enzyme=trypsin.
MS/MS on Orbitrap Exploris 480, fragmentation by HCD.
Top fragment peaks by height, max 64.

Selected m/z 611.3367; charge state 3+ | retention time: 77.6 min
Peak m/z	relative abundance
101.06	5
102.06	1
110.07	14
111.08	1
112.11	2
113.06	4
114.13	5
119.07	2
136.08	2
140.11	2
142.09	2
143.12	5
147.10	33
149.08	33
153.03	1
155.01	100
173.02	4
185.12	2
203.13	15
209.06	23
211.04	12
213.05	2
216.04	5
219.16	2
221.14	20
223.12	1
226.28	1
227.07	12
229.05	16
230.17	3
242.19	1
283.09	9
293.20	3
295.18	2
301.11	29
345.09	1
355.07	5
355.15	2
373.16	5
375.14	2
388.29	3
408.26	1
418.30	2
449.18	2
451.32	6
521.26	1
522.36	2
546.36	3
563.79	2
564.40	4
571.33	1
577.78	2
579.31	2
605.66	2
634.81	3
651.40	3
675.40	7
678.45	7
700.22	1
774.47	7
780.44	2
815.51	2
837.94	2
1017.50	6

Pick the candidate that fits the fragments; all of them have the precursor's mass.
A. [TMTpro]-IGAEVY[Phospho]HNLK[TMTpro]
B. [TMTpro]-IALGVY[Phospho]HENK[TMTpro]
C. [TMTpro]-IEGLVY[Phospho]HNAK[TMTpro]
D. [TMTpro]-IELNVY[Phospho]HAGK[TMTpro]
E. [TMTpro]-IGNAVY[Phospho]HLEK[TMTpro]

Final answer: A, [TMTpro]-IGAEVY[Phospho]HNLK[TMTpro]. For the b and y ions, the match counts are 13 for A, 2 for B, 3 for C, 3 for D and 2 for E.

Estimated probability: 99%
Assigned peaks: 102.06 (E immonium), 110.07 (H immonium), 136.08 (Y immonium), 216.04 (Y(ph) immonium), 408.26 (y4(2+)), 418.30 (b1), 451.32 (y1), 521.26 (y5-NH3(2+)), 546.36 (b3), 564.40 (y2), 577.78 (b7(2+)), 579.31 (y6(2+)), 605.66 (precursor-NH3(3+)), 634.81 (b8(2+)), 675.40 (b4), 678.45 (y3), 774.47 (b5), 815.51 (y4), 1017.50 (b6)